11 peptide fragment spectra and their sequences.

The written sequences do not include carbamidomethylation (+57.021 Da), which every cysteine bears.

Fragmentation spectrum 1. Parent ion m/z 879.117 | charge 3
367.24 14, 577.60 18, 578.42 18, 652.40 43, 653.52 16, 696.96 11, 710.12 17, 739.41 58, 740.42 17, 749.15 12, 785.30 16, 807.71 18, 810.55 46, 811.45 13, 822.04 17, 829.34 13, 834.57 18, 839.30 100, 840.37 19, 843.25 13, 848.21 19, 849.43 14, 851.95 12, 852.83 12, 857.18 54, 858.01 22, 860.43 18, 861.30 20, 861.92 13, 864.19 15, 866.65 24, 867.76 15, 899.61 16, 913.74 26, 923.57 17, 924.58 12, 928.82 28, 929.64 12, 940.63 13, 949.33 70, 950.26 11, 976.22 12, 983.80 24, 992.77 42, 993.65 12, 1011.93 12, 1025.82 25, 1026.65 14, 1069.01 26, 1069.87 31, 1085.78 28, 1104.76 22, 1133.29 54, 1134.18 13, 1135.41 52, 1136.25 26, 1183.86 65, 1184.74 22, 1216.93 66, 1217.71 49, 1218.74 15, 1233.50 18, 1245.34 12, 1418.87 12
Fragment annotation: 367.24 [y3] | 652.40 [y6] | 739.41 [y7] | 810.55 [y8] | 923.57 [y9] | 1025.82 [y19++] | 1069.01 [y20++] | 1104.76 [y21++] | 1133.29 [y22++] | 1183.86 [y23++] | 1233.50 [y24++] | 1418.87 [b15] | 710.12 [b15++] | 857.18 [b17++] | 913.74 [b18++] | 949.33 [b19++] | 992.77 [b20++] | 1085.78 [b22++] | 1135.41 [b23++] | 1216.93 [b24++] | 1245.34 [b25++] | 983.80 [b20-H2O++] | 848.21 [y15++ or b17-H2O++] | 740.42 [y7 iso1] | 811.45 [y8 iso1]
Likeliest peptide: VAVTGASGNIANHLLFM(ox)LASGEVYGK [confident]
Mods: oxidation on M17
Calculated monoisotopic mass: 2634.3476 Da
Stretches of unproven order: V1-A2, G8-L15, F16-M17, G21-E22

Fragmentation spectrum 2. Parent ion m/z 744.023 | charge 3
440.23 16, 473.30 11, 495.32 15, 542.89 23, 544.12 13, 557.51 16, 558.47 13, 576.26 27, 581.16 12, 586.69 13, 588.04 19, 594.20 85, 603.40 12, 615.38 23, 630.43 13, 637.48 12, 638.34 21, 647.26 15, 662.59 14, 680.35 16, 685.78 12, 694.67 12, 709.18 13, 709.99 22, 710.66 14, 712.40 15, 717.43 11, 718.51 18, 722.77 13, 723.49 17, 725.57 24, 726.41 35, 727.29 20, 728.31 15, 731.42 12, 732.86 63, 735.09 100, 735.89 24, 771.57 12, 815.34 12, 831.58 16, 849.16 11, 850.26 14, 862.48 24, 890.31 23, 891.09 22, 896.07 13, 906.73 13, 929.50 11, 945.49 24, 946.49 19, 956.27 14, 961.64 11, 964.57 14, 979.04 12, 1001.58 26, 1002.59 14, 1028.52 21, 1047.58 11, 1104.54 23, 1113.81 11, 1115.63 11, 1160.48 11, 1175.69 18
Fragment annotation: 440.23 [y3] | 603.40 [y4] | 717.43 [y5] | 831.58 [y6] | 945.49 [y7] | 615.38 [y10++] | 594.20 [b6] | 723.49 [b7] | 1001.58 [b9] | 896.07 [b16++] | 964.57 [b17++] | 1028.52 [b18++] | 1115.63 [y9 or b10] | 946.49 [y7 iso1] | 1002.59 [b9 iso1]
Likeliest peptide: ARVPGIEYDNGLNNNYHQR [confident]
Mods: none
Calculated monoisotopic mass: 2229.0675 Da
Stretches of unproven order: A1-I6, Y8-D9, N10-L12

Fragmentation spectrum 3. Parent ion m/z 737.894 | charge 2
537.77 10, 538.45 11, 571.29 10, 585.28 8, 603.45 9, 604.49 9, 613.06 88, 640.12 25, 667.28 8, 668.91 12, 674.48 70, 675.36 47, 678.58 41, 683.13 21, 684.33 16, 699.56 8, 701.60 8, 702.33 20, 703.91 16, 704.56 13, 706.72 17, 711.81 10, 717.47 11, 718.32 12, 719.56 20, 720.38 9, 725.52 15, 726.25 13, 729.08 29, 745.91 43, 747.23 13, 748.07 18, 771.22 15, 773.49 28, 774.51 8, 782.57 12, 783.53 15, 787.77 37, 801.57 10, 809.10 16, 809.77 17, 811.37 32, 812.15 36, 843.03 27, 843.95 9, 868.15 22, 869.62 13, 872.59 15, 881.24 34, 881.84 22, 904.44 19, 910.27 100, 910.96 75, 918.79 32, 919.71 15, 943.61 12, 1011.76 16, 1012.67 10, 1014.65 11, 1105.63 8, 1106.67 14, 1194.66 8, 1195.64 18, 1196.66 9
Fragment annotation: 674.48 [y6] | 773.49 [y7] | 872.59 [y8] | 943.61 [y9] | 1014.65 [y10] | 613.06 [y12++] | 603.45 [b6] | 702.33 [b7] | 801.57 [b8] | 585.28 [b6-H2O] | 783.53 [b8-H2O] | 729.08 [precursor-H2O++] | 774.51 [y7 iso1]
Likeliest peptide: SYPLAAVVGQDNIK [probable]
Mods: none
Calculated monoisotopic mass: 1473.7827 Da
Stretches of unproven order: S1-Y2, P3-L4, G9-K14

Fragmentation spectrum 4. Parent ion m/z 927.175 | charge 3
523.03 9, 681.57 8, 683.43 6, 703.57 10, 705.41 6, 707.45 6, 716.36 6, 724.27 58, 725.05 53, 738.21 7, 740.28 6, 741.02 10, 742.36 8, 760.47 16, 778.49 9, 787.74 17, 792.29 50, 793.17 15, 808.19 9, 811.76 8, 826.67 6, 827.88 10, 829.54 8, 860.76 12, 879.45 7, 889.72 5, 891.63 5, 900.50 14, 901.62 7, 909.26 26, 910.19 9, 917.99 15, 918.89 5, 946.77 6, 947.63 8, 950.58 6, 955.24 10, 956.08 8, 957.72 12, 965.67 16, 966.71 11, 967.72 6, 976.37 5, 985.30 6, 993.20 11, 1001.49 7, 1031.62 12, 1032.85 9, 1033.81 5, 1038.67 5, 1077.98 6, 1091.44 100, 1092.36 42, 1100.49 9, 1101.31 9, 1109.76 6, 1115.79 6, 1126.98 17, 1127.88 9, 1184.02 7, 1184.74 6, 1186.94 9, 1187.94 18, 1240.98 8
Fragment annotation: 716.36 [y6] | 829.54 [y7] | 900.50 [y8] | 681.57 [y12++] | 738.21 [y13++] | 957.72 [y17++] | 993.20 [y18++] | 1091.44 [y20++] | 1126.98 [y21++] | 860.76 [y24+++] | 778.49 [b8-NH3] | 901.62 [y8 iso1]
Likeliest peptide: LSVNNAPVAGRPELPNIHALGLELER [probable]
Mods: none
Calculated monoisotopic mass: 2778.5141 Da
Stretches of unproven order: L1-S2, V3-N5, P7-V8, G10-E13, P15-H18, G21-R26

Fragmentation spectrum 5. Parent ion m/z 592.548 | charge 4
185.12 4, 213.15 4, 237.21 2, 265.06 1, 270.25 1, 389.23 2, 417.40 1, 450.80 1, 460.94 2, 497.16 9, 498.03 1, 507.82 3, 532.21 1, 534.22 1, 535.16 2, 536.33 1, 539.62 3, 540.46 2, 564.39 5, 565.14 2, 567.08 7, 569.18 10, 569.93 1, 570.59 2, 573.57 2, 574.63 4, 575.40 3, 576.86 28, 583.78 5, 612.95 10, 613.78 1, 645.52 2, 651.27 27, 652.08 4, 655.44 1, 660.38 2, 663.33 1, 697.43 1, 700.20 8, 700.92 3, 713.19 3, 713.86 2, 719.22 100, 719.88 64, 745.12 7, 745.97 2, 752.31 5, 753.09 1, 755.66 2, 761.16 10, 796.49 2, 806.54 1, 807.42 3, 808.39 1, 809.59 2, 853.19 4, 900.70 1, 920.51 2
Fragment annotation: 745.12 [y14++] | 497.16 [y14+++] | 853.19 [y16++] | 569.18 [y16+++] | 612.95 [y17+++] | 651.27 [y18+++] | 719.22 [y20+++] | 213.15 [b2] | 185.12 [a2] | 389.23 [a4] | 700.20 [b13++ or y19+++]
Likeliest peptide: LVGFDMSEPTAHNQGKPQAIAR [confident]
Mods: none
Calculated monoisotopic mass: 2366.1801 Da
Stretches of unproven order: L1-V2, G3-F4, S7-E8, P9-R22

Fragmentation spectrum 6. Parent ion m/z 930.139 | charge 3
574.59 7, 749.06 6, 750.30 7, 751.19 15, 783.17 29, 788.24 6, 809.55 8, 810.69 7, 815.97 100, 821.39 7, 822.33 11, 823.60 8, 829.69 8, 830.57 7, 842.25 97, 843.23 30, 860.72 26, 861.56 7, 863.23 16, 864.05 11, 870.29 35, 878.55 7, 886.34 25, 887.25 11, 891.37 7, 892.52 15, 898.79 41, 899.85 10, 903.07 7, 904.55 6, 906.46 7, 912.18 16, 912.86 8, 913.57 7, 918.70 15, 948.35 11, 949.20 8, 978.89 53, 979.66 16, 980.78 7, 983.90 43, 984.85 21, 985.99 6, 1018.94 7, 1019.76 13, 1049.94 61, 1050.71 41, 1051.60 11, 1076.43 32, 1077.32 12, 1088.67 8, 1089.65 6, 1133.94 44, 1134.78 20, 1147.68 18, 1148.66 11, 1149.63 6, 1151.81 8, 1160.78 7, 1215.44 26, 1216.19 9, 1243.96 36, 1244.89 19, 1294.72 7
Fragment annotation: 842.25 [y15++] | 898.79 [y16++] | 983.90 [y18++] | 1076.43 [y20++] | 1133.94 [y21++] | 1243.96 [y23++] | 829.69 [y23+++] | 863.23 [y24+++] | 892.52 [y25+++] | 1215.44 [y22++ or b24++]
Likeliest peptide: GGSTGYDNAVALPARADAEELLKENVK [probable]
Mods: none
Calculated monoisotopic mass: 2787.4039 Da
Stretches of unproven order: G5-Y6, N8-A9, V10-A11, P13-K27

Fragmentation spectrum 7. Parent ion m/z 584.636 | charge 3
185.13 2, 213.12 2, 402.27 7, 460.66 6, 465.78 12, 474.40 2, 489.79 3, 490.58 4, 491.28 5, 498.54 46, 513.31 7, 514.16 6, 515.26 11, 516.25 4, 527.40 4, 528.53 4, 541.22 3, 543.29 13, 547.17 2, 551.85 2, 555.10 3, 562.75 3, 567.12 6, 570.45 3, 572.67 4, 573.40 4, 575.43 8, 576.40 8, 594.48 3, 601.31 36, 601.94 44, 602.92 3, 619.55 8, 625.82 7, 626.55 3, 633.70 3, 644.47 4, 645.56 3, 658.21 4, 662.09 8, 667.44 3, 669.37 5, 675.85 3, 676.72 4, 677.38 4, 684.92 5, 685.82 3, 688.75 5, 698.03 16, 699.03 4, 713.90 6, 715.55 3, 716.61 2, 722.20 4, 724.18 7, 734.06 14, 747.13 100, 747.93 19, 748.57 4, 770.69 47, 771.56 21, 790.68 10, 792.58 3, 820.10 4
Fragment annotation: 402.27 [y4] | 515.26 [y5] | 644.47 [y6] | 770.69 [y14++] | 213.12 [b2] | 498.54 [b9++] | 185.13 [a2] | 516.25 [y5 iso1]
Likeliest peptide: LVNCWHGGALELGAVR [probable]
Mods: only the fixed ones
Calculated monoisotopic mass: 1750.8937 Da
Stretches of unproven order: L1-V2, N3-A9, G13-R16

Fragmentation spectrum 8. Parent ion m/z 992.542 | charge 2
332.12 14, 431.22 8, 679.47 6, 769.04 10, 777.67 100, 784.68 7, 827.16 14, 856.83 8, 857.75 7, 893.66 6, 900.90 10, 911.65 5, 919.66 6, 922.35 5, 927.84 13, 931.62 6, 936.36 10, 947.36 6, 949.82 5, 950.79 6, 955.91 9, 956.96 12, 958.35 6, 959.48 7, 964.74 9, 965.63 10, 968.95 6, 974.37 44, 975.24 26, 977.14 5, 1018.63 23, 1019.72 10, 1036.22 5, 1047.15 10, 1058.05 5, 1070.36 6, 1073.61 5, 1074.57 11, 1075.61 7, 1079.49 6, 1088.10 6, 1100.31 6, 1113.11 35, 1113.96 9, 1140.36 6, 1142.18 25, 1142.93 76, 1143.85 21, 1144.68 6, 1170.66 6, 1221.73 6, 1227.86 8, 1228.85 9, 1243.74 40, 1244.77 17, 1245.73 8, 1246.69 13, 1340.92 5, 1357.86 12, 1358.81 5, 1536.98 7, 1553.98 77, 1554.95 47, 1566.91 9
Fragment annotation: 1018.63 [y9] | 1243.74 [y11] | 1357.86 [y12] | 679.47 [y12++] | 1553.98 [y14] | 777.67 [y14++] | 827.16 [y15++] | 900.90 [y16++] | 936.36 [y17++] | 332.12 [b3] | 431.22 [b4] | 1566.91 [b14] | 1340.92 [y12-NH3] | 1536.98 [y14-NH3] | 1019.72 [y9 iso1] | 1244.77 [y11 iso1] | 1358.81 [y12 iso1] | 1554.95 [y14 iso1]
Likeliest peptide: (ac)-AAFVPVNPKPFLQDLTGK [confident]
Mods: acetylation on the N-terminus
Calculated monoisotopic mass: 1983.0829 Da
Stretches of unproven order: P5-V6, P8-K9, P10-D14, L15-K18

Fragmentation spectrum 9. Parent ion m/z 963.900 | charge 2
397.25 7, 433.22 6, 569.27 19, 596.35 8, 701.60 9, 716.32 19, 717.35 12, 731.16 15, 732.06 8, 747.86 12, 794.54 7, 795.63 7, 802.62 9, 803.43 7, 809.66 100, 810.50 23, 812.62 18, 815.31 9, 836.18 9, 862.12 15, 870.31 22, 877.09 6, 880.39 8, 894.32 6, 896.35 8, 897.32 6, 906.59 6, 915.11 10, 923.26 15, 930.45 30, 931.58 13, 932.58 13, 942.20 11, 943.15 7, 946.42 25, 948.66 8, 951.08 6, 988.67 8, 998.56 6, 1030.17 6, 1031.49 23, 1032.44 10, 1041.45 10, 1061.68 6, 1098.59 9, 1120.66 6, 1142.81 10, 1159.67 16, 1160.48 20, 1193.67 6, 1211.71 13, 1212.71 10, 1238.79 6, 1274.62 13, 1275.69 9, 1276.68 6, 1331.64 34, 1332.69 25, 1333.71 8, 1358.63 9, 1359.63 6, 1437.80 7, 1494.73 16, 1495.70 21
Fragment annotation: 397.25 [y3] | 569.27 [y5] | 716.32 [y6] | 815.31 [y7] | 930.45 [y8] | 1031.49 [y9] | 1159.67 [y10] | 1274.62 [y11] | 1331.64 [y12] | 1494.73 [y13] | 747.86 [y13++] | 812.62 [y14++] | 862.12 [y15++] | 433.22 [b4] | 596.35 [b5] | 896.35 [b8] | 1211.71 [b11] | 1358.63 [b12] | 1193.67 [b11-H2O] | 931.58 [y8 iso1] | 1032.44 [y9 iso1] | 1212.71 [b11 iso1] | 1275.69 [y11 iso1] | 1332.69 [y12 iso1] | 1359.63 [b12 iso1]
Likeliest peptide: GFVEYGDQTDVM(ox)GDYSK [confident]
Mods: oxidation on M12
Calculated monoisotopic mass: 1925.7989 Da
Stretches of unproven order: G1-F2, G13-D14, Y15-K17

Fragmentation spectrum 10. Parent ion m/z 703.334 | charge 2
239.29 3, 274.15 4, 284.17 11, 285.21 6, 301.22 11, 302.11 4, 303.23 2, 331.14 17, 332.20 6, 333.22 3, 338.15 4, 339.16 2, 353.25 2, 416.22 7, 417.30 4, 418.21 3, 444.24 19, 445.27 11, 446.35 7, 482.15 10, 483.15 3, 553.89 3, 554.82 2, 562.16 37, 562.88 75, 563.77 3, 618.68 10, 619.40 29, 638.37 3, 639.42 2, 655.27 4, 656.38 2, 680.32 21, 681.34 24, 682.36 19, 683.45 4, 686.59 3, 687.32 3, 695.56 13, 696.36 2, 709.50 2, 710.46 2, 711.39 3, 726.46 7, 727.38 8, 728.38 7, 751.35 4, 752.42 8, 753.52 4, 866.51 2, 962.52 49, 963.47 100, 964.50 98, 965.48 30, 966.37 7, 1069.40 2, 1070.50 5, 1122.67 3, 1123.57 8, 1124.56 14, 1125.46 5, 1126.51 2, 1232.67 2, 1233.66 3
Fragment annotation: 338.15 [y2] | 680.32 [y5] | 751.35 [y6] | 962.52 [y8] | 482.15 [y8++] | 1122.67 [y9] | 562.16 [y9++] | 618.68 [y10++] | 284.17 [b3] | 444.24 [b4] | 655.27 [b6] | 726.46 [b7] | 638.37 [b6-NH3] | 416.22 [a4]
Likeliest peptide: GLLCPNAPNMYR [confident]
Mods: only the fixed ones
Calculated monoisotopic mass: 1404.6642 Da
Stretches of unproven order: G1-L2, P5-N6, P8-M10, Y11-R12

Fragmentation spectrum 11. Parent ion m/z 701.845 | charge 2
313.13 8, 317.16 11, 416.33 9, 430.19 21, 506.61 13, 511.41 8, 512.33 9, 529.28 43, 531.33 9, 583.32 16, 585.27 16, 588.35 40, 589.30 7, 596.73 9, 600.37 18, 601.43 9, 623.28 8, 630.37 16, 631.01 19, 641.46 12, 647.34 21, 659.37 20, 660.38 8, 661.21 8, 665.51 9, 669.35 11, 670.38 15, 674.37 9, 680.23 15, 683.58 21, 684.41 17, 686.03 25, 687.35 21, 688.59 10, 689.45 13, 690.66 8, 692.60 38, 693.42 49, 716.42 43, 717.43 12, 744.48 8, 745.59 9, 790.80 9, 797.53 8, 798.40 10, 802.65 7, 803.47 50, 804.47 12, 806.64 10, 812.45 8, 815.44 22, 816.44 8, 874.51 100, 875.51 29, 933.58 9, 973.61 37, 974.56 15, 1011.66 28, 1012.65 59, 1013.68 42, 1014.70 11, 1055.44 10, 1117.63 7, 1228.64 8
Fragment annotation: 416.33 [y4] | 531.33 [y5] | 588.35 [y6] | 659.37 [y7] | 716.42 [y8] | 803.47 [y9] | 874.51 [y10] | 973.61 [y11] | 317.16 [b3] | 430.19 [b4] | 529.28 [b5] | 600.37 [b6] | 687.35 [b7] | 744.48 [b8] | 815.44 [b9] | 1228.64 [b14] | 512.33 [b5-NH3] | 583.32 [b6-NH3] | 669.35 [b7-H2O] | 670.38 [b7-NH3] | 798.40 [b9-NH3] | 692.60 [precursor-H2O++] | 589.30 [y6 iso1] | 601.43 [b6 iso1] | 660.38 [y7 iso1] | 717.43 [y8 iso1] | 804.47 [y9 iso1] | 816.44 [b9 iso1] | 875.51 [y10 iso1] | 974.56 [y11 iso1]
Likeliest peptide: NSDLVASGAGDGAIR [confident]
Mods: none
Calculated monoisotopic mass: 1401.6848 Da
Stretches of unproven order: N1-D3, G12-I14

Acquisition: The specimen is from Chlamydomonas reinhardtii. The sample: run type: fraction series; strain: UTEX 2337 (cell wall-less); material: whole cells; extract: nuclear extract (CelLytic PN kit); method: size exclusion fractionation (BioSep-SEC-s4000), Orbitrap Fusion; fraction: 34. Protein cleavage by trypsin. The fragment scans are low resolution (about ±0.5 m/z).